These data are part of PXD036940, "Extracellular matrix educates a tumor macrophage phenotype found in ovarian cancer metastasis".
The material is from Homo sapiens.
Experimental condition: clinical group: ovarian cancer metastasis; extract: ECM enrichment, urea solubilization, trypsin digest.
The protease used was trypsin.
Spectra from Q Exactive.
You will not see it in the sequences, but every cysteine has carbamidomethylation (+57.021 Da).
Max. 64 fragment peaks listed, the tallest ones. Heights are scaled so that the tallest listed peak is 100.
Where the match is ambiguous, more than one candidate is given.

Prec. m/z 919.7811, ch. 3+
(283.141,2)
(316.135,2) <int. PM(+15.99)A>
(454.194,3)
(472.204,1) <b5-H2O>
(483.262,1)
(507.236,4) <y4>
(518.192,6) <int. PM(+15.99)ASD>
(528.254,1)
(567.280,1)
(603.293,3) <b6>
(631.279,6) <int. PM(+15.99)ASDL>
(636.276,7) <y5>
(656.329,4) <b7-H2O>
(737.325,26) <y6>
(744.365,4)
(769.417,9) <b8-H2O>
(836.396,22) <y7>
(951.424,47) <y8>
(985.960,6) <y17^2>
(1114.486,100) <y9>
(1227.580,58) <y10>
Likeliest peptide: GTETTLALPM(+15.99)ASDLLLYDVTENSMR
ID confidence: 90%
Lower-ranked matches: none found
Modifications: oxidation on M10 | Molecular formula: C117H193N29O43S2 | Precursor mass error: -1.2 ppm | Protein match: Collagen alpha-1(XIV) chain (COL14A1, Q05707) | Location: 436-460 | Precursor neutral mass: 2756.321 Da | Residues the ladder does not order: G1-L6, A7-L8, P9-L15, N22-R25